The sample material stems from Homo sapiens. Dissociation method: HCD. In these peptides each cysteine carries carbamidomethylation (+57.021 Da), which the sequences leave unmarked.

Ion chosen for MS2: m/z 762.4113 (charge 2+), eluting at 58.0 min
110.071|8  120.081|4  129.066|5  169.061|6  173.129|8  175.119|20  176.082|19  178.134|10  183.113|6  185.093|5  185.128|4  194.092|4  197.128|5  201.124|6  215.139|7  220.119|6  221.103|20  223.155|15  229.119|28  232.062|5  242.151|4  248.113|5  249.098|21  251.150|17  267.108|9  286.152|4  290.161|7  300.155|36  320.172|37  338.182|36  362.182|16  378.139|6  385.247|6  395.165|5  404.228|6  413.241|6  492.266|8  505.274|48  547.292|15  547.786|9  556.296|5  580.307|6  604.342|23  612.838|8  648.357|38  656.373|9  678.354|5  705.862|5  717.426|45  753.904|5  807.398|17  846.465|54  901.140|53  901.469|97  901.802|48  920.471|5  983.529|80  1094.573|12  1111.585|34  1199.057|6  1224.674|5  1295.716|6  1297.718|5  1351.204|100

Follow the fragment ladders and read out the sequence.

The precursor has m/z 762.4113 and charge 2+, which gives a neutral mass of 1522.808 Da.

y ladder, read from the C-terminal end, beginning with water plus a proton (19.018):
y1 175.119: +156.101 = R
y3 404.228: +229.109 = a gap consistent with Q + T
y4 505.274: +101.046 = T
y5 604.342: +99.068 = V
y6 717.426: +113.084 = L/I
y7 846.465: +129.039 = E
y8 983.529: +137.064 = H
y9 1111.585: +128.056 = Q
y10 1224.674: +113.089 = L/I
y11 1295.716: +71.042 = A
Last y -> MH+ (whole peptide): 228.10 = a gap consistent with D + L/I, or E + V, or M + P, or N + N

b ions, from the N-terminus, starting at a proton (1.007):
b2 229.119: +228.112 = a gap consistent with D + L/I, or E + V, or M + P
b3 300.155: +71.036 = A
b4 413.241: +113.086 = L/I
b6 678.354: +265.113 = a gap consistent with H + Q
b7 807.398: +129.044 = E

Partial sequence: [228.112 Da]ALQHELVT[229.109 Da]R. L is written for L/I.

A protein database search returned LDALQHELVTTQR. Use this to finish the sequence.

LD accounts for the 228.112 gap (calc. 228.111).
TQ accounts for the 229.109 gap (calc. 229.106).
Whole peptide: calculated 1522.810 Da, measured 1522.808.

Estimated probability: 99%
What each peak is:
110.071  H immonium
175.119  y1
185.128  int. AL
201.124  a2
229.119  b2
242.151  int. LQ
249.098  int. HE-H2O
267.108  int. HE
286.152  y2-NH3
300.155  b3
385.247  a4
395.165  int. QHE
404.228  y3
413.241  b4
492.266  y8^2
505.274  y4
547.292  y9-H2O^2
547.786  y9-NH3^2
556.296  y9^2
604.342  y5
612.838  y10^2
648.357  y11^2
678.354  b6
705.862  y12^2
717.426  y6
753.904  p-NH3^2
807.398  b7
846.465  y7
983.529  y8
1111.585  y9
1224.674  y10
1295.716  y11